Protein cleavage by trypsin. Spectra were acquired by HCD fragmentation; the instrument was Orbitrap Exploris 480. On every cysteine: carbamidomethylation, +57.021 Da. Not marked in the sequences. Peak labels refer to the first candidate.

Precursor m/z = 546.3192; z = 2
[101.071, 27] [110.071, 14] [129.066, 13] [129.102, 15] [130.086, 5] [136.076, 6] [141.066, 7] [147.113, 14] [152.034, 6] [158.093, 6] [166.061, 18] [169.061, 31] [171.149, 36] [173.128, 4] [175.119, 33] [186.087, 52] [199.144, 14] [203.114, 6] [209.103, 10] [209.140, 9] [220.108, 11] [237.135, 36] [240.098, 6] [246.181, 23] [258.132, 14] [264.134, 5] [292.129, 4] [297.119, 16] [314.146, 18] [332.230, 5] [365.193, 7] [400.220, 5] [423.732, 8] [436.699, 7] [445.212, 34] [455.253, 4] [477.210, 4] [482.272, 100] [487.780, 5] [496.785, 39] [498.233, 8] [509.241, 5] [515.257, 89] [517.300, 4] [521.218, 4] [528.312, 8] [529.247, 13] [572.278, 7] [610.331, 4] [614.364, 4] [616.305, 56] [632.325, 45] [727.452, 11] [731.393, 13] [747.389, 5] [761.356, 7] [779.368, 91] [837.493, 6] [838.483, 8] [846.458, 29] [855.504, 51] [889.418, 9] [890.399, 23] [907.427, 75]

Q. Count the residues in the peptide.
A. 9 residues long.

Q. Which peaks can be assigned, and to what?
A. y1 (147.113), y2 (246.181), y5 (614.364), y6 (727.452), y7 (855.504), y8^2 (496.785), b2 (237.135), b3 (365.193), b7 (846.458), b7^2 (423.732), y1-H2O (129.102), y1-NH3 (130.086), y7-H2O (837.493), y7-NH3 (838.483), y8-H2O^2 (487.780), a2 (209.140), int(LRPD) (482.272), imm(Q) (101.071), imm(H) (110.071)

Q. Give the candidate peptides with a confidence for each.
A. {"VHQLRPDVK": "99%"}

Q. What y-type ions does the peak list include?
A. y1, y2, y5, y6, y7 and y8.

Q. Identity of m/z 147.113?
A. The identity of the m/z 147.113 peak is y1: the last residue (K), charge 1+.

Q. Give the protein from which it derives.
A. Hydrolase (ScoT_52470, A0AA37C212, Streptomyces albidoflavus), residues 220 to 228; the same sequence is also encoded elsewhere (other genes: 1).